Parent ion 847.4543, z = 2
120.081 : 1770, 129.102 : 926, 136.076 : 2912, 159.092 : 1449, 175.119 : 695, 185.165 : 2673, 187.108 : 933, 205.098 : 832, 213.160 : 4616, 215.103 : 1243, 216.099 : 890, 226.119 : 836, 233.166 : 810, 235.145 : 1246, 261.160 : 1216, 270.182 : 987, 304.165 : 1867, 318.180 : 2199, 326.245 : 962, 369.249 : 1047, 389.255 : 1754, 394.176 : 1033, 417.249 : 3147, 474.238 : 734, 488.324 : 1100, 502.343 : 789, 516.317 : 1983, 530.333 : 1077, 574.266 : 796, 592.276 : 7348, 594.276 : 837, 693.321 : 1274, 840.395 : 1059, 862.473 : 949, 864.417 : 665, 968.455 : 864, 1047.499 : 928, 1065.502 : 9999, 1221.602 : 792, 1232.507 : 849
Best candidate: IVIFGVPGAFTPTC[+57.0215]SK (confidence 99%)
Modifications: carbamidomethylation on C14 | Elemental formula: C79H124N18O21S | Matched intensity: 71% | Backbone bonds with an ion: 10 of 15 | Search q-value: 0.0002 | Protein: Peroxiredoxin-5 (RRG08_022235, A0AAE1DK80) | Organism: Elysia crispata | Neutral mass: 1692.894 Da
Peaks accounted for:
120.081	imm. F
129.102	y1-H2O
185.165	a2
205.098	int(FG)
213.160	b2
226.119	int(PGA)
233.166	int(IF-CO)
261.160	int(IF)
304.165	int(FGV)
318.180	int(IFG)
326.245	b3
394.176	y3
417.249	int(VIFG)
474.238	int(PGAFT)
502.343	a5
530.333	b5
574.266	y5-H2O
592.276	y5
693.321	y6
840.395	y7
968.455	y9
1047.499	y10-H2O
1065.502	y10
1221.602	y12

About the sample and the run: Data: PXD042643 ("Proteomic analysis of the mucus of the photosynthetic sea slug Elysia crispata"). The sample was prepared from Elysia crispata. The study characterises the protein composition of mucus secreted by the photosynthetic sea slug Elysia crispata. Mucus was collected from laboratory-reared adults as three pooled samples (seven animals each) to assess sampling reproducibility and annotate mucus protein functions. Sample details: material: mucus; time: adult. Digest: trypsin. Fragmentation: HCD; instrument: Q Exactive.